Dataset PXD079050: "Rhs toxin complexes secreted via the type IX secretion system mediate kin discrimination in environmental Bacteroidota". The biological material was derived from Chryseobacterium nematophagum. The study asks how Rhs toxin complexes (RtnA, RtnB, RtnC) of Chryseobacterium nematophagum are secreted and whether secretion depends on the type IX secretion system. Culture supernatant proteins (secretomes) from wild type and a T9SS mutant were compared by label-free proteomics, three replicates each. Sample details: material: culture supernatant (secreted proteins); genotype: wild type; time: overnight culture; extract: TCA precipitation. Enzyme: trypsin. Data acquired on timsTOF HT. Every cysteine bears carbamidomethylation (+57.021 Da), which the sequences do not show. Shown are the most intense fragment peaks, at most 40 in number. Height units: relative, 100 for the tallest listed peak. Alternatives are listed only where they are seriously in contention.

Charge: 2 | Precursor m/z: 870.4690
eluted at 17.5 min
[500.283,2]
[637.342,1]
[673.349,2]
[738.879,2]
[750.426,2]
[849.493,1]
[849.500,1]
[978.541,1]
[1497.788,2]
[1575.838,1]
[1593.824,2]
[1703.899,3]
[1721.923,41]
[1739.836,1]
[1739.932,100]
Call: LEYAATLQ(+0.98)NARVYVK
How sure: fairly confident, 85%
Close rivals: other (doubtful, 15%)
Precursor error: -1.1 ppm
Backbone bonds with an ion: 4 of 14
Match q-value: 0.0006
From protein: Thiol-activated cytolysin (D1631_01250, A0A3M7TB83)
Residues: 304-318
Precursor neutral mass: 1738.923 Da
Order not shown by the fragments: L1-E2, Y3-L7, N9-V14
Ion assignments: b13-18^2+ at 738.879, y7 at 849.493, y8 at 978.541, y13 at 1497.788, b14-18 at 1575.838, b14 at 1593.824, p at 1739.932